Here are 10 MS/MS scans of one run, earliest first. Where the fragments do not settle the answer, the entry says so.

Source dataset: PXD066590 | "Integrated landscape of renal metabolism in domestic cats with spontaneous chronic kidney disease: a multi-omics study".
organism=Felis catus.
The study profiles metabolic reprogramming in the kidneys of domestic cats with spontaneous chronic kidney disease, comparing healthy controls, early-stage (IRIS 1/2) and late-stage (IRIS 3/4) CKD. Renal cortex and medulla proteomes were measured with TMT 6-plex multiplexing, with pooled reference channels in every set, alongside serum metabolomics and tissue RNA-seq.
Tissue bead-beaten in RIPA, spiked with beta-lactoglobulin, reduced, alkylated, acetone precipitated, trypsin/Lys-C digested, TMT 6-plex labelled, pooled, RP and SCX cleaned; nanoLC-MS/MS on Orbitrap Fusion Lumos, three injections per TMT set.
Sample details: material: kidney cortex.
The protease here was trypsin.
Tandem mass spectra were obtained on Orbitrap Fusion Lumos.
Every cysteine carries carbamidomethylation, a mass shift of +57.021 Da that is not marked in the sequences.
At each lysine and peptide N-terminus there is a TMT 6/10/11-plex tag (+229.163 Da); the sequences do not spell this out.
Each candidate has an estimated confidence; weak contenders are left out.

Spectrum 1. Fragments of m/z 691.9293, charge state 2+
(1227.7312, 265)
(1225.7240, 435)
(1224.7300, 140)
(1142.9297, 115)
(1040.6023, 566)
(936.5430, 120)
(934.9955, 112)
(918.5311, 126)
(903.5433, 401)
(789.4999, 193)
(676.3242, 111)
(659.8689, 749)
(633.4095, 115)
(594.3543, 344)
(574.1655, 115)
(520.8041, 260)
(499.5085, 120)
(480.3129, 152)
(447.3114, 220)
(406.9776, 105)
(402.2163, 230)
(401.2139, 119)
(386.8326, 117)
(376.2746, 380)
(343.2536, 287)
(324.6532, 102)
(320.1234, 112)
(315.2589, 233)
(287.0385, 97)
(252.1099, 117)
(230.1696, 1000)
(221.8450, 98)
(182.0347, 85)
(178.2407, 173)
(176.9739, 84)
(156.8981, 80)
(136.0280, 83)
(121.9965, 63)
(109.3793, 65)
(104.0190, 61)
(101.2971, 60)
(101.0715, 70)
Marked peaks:
- 230.1696: intact tag
- 252.1099: int HN
- 315.2589: a1
- 343.2536: b1
- 376.2746: y1
- 447.3114: y2
- 480.3129: b2
- 520.8041: y8^2
- 594.3543: b3
- 633.4095: y4
- 789.4999: y6
- 903.5433: y7
- 918.5311: b7-H2O
- 936.5430: b7
- 1040.6023: y8
Shortlist:
#1 IHNVGSVAK, 99%
Error: -0.5 ppm; Intensity explained: 53%; Cleavages seen: 6 of 8; Measured neutral mass: 1381.844 Da

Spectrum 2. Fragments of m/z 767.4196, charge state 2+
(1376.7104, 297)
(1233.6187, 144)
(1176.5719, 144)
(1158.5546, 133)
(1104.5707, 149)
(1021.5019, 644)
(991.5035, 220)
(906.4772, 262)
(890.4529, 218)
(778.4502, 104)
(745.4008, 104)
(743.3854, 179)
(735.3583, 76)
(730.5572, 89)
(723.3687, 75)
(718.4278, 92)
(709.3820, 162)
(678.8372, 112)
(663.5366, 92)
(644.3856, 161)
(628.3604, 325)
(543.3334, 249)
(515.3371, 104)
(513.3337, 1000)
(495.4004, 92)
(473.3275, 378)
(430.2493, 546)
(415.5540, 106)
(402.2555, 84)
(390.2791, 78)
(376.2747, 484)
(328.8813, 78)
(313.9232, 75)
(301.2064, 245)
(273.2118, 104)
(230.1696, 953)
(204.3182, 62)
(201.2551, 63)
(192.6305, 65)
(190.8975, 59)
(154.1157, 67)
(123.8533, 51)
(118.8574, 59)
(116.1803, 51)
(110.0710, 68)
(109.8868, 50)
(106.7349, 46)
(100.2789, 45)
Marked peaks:
- 110.0710: immonium H
- 230.1696: intact tag
- 273.2118: a1
- 301.2064: b1
- 376.2747: y1
- 402.2555: a2
- 430.2493: b2
- 513.3337: y2
- 515.3371: a3
- 543.3334: b3
- 628.3604: y3
- 644.3856: b4
- 743.3854: y4
- 890.4529: y5
- 906.4772: b6
- 991.5035: y6
- 1021.5019: b7
- 1158.5546: b8
- 1233.6187: y8
Shortlist:
#1 AEITFDDHK, 99%
Error: +0.4 ppm; Intensity explained: 68%; Cleavages seen: 8 of 8; Measured neutral mass: 1532.825 Da

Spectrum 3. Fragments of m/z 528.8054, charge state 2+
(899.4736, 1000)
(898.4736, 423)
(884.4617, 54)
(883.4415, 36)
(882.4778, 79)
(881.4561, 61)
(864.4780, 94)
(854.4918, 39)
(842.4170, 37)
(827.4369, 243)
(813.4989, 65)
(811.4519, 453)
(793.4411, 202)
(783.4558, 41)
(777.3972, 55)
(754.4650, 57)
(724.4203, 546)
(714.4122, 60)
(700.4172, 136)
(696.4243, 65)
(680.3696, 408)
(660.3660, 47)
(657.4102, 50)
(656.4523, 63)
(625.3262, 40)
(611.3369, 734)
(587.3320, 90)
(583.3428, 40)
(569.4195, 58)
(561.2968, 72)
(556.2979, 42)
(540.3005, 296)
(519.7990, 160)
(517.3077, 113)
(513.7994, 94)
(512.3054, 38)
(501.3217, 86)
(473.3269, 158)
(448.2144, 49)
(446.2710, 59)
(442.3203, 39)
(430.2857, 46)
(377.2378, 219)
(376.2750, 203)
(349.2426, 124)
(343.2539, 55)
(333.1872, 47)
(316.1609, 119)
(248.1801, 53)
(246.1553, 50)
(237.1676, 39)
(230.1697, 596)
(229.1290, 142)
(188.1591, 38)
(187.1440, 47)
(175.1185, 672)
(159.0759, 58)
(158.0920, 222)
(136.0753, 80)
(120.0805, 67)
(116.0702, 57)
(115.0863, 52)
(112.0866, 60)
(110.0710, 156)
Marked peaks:
- 112.0866: immonium R-NH3
- 120.0805: immonium F
- 136.0753: immonium Y
- 158.0920: y1-NH3
- 159.0759: int SA
- 175.1185: y1
- 229.1290: y2-NH3
- 230.1697: intact tag
- 246.1553: y2
- 316.1609: y3-NH3
- 333.1872: y3
- 349.2426: a1
- 377.2378: b1
- 446.2710: y4
- 512.3054: a2
- 517.3077: y5
- 519.7990: precursor-H2O^2
- 540.3005: b2
- 583.3428: a3
- 611.3369: b3
- 680.3696: y6
- 696.4243: a4
- 724.4203: b4
- 783.4558: a5
- 793.4411: b5-H2O
- 811.4519: b5
- 864.4780: b6-H2O
Shortlist:
#1 FYALSAR, 98%
Error: -0.4 ppm; Intensity explained: 59%; Cleavages seen: 6 of 6; Measured neutral mass: 1055.596 Da

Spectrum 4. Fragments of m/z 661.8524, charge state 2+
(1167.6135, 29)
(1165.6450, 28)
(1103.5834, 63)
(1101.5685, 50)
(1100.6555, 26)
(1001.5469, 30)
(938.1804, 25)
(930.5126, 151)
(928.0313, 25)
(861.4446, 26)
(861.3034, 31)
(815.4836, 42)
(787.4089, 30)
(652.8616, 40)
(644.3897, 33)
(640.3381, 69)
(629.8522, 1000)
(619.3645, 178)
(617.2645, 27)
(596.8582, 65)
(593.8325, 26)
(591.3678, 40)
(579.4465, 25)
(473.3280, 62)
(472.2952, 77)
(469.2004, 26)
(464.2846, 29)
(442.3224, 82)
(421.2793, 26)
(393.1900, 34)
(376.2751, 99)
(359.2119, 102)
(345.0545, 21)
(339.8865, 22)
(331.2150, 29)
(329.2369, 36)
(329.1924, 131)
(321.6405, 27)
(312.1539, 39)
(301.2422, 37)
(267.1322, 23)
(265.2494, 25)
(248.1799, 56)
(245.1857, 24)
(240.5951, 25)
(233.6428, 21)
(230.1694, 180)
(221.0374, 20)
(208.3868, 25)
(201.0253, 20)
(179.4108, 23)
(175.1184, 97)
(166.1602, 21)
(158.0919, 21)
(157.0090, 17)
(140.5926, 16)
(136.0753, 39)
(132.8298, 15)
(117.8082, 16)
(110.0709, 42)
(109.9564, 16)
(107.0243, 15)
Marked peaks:
- 158.0919: y1-NH3
- 175.1184: y1
- 230.1694: intact tag
- 312.1539: int PVD
- 329.1924: y3-CH4SO
- 331.2150: a1
- 359.2119: b1
- 393.1900: y3
- 472.2952: b2
- 591.3678: a3
- 619.3645: b3
- 629.8522: precursor-CH4SO^2
- 640.3381: y6-CH4SO
- 787.4089: y7-CH4SO
- 815.4836: b5
- 930.5126: b6
- 1001.5469: b7
Shortlist:
#1 ELFPVDAM[Oxidation]R, 99%
Error: -0.0 ppm; Intensity explained: 61%; Cleavages seen: 7 of 8; Measured neutral mass: 1321.690 Da

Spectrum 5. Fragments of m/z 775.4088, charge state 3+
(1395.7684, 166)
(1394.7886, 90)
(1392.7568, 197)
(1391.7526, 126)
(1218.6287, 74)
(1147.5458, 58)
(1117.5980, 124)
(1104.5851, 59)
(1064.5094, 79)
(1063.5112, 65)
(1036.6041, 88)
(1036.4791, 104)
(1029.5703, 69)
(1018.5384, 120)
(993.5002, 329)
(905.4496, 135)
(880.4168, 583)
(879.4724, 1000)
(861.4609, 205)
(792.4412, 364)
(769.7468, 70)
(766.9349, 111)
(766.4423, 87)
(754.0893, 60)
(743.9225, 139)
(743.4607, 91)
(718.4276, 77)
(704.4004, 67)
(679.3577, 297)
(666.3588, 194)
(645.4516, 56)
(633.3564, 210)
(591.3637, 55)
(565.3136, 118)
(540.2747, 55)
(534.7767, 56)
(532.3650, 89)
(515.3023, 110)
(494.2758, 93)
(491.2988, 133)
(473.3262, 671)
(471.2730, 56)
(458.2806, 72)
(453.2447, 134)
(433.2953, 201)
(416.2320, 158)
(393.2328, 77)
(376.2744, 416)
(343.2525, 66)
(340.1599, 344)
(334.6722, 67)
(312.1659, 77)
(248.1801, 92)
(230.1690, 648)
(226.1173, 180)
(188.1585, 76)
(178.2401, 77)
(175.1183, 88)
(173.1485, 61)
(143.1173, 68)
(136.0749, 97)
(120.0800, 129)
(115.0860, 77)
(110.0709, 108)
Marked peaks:
- 136.0749: immonium Y
- 226.1173: int PQ
- 230.1690: intact tag
- 340.1599: int PQN
- 376.2744: y1
- 393.2328: b1
- 453.2447: int PQNL
- 473.3262: y2
- 494.2758: b2
- 565.3136: b3
- 633.3564: y3
- 679.3577: b4
- 792.4412: b5
- 861.4609: b6-H2O
- 879.4724: b6
- 880.4168: y5
- 993.5002: y6
- 1104.5851: b8
- 1218.6287: b9
Shortlist:
#1 YTANLSPQNLISCCPK, 99%
Error: -1.1 ppm; Intensity explained: 58%; Cleavages seen: 13 of 15; Measured neutral mass: 2323.205 Da
Probably mixed in: GEVFNELVGK [z=2] - b2 416.2320, y2 433.2953, b3 515.3023, y3 532.3650, b6 905.4496, b7 1018.5384, b8 1117.5980

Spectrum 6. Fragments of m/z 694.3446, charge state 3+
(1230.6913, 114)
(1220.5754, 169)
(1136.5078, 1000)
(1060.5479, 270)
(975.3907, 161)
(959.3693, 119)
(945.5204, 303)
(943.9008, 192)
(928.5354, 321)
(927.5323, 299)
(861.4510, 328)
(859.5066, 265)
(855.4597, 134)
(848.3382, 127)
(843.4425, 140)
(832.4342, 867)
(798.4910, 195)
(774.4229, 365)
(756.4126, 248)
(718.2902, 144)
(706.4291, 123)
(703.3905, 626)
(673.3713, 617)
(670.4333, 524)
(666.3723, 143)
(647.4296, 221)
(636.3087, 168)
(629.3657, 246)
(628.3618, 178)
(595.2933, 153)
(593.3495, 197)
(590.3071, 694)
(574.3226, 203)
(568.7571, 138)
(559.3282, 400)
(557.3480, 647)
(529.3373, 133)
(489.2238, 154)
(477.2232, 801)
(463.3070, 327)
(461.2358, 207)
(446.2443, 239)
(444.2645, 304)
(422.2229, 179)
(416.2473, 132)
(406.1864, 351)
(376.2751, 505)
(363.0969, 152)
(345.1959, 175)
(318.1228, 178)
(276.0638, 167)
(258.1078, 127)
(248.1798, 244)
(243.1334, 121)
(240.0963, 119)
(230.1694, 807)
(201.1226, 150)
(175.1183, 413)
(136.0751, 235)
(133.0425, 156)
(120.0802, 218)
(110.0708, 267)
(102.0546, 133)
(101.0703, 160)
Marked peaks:
- 102.0546: immonium E
- 133.0425: immonium C(cam)
- 175.1183: y1
- 230.1694: intact tag
- 243.1334: int IE
- 276.0638: int CD
- 318.1228: y2-NH3
- 345.1959: b1
- 363.0969: int SCD
- 406.1864: y3
- 446.2443: b2
- 477.2232: y4
- 559.3282: b3
- 590.3071: y5
- 673.3713: b4
- 703.3905: y6
- 756.4126: b5-H2O
- 774.4229: b5
- 832.4342: y7
- 843.4425: b6-H2O
- 861.4510: b6
- 945.5204: y8
- 1060.5479: y9
- 1136.5078: b8
- 1220.5754: y10
Shortlist:
#1 DTINTSCDIELLAACR, 99%
Error: -0.6 ppm; Intensity explained: 53%; Cleavages seen: 14 of 15; Measured neutral mass: 2080.012 Da

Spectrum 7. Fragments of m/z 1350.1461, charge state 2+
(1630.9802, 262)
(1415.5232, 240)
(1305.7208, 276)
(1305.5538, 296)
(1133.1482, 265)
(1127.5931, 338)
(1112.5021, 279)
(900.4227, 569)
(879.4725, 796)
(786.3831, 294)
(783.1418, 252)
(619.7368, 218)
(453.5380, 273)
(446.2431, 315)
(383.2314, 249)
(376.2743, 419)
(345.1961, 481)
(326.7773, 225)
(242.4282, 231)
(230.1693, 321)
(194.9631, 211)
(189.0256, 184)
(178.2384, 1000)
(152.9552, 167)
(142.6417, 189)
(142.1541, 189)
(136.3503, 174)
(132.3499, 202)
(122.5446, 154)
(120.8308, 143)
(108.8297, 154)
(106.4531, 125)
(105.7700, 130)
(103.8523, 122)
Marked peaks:
- 230.1693: intact tag
- 345.1961: b1
- 376.2743: y1
- 446.2431: b2
- 786.3831: b5
- 879.4725: y5
- 900.4227: b6
- 1112.5021: b8
- 1127.5931: y7
Shortlist:
#1 DTPENNPDTPFDFTPENYK, 90%
Error: -1.0 ppm; Intensity explained: 39%; Cleavages seen: 8 of 18; Measured neutral mass: 2698.278 Da

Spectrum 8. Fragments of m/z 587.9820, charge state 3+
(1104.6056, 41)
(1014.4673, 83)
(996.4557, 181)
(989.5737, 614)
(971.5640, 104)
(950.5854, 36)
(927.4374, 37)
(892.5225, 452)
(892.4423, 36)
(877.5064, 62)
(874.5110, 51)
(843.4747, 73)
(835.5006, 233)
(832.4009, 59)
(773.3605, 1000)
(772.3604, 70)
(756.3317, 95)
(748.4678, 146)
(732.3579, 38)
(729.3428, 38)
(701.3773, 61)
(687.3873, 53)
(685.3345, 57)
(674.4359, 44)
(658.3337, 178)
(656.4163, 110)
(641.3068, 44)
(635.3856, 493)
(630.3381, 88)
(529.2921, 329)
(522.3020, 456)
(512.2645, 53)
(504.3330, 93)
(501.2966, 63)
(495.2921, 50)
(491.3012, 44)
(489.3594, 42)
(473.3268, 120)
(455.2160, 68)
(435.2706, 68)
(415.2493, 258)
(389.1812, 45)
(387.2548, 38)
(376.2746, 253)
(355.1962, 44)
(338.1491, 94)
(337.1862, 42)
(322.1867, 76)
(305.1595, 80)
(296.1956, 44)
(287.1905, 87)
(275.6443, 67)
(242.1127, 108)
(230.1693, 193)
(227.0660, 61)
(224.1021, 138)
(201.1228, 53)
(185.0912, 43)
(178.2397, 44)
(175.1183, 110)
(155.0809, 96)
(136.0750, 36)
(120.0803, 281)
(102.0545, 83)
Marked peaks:
- 102.0545: immonium E
- 120.0803: immonium F
- 155.0809: int PG
- 175.1183: y1
- 201.1228: int SL
- 224.1021: int PGS-H2O
- 230.1693: intact tag
- 242.1127: int PGS
- 287.1905: b1
- 305.1595: y2-NH3
- 322.1867: y2
- 355.1962: int PGSL
- 387.2548: a2
- 415.2493: b2
- 435.2706: y3
- 495.2921: y9^2
- 501.2966: a3
- 512.2645: b3-NH3
- 522.3020: y4
- 529.2921: b3
- 630.3381: a4
- 635.3856: y5
- 641.3068: b4-NH3
- 658.3337: b4
- 748.4678: y6
- 756.3317: b5-NH3
- 773.3605: b5
- 835.5006: y7
- 874.5110: y8-H2O
- 892.5225: y8
- 927.4374: b7
- 971.5640: y9-H2O
- 989.5737: y9
- 996.4557: b8-H2O
- 1014.4673: b8
- 1104.6056: y10
Shortlist:
#1 GQNEDPGSLLSLFR, 99%
Error: -1.0 ppm; Intensity explained: 78%; Cleavages seen: 13 of 13; Measured neutral mass: 1760.924 Da

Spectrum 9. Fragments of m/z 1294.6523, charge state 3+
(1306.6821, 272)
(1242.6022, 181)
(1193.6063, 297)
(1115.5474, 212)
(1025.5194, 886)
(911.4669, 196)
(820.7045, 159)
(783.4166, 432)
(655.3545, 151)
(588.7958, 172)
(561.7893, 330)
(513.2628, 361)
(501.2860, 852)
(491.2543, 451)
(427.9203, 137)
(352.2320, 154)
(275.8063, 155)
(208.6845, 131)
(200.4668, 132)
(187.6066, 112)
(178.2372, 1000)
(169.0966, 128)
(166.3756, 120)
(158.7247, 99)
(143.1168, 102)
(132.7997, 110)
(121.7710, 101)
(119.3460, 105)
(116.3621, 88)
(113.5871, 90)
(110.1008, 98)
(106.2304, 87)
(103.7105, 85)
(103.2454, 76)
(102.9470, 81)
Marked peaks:
- 169.0966: int PA
- 491.2543: y4
- 501.2860: b3
- 655.3545: b5
- 783.4166: b6
- 911.4669: b8
- 1025.5194: b9
- 1193.6063: b11
- 1242.6022: y10
- 1306.6821: b12
Shortlist:
#1 VGDPGQAGNPALVSAYGAGLEGGTTGIQSEFFINTTR, 90%
Error: -2.2 ppm; Intensity explained: 47%; Cleavages seen: 9 of 36; Measured neutral mass: 3880.935 Da

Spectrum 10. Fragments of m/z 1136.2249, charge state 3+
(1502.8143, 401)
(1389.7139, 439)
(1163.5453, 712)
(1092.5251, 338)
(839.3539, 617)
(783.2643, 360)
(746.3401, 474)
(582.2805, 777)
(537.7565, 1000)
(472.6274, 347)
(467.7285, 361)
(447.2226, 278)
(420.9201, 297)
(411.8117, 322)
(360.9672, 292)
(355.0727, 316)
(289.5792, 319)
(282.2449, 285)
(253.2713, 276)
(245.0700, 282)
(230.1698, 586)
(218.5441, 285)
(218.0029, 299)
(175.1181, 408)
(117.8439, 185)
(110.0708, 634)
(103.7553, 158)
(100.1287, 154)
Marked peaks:
- 110.0708: immonium H
- 175.1181: y1
- 230.1698: intact tag
- 839.3539: y7
- 1092.5251: b8
- 1163.5453: b9
- 1389.7139: b11
- 1502.8143: b12
Shortlist:
#1 LTCNDTSAALLISHIVQSEIGDFDEASDR, 60%
#2 other, 40%
Measured neutral mass: 3405.653 Da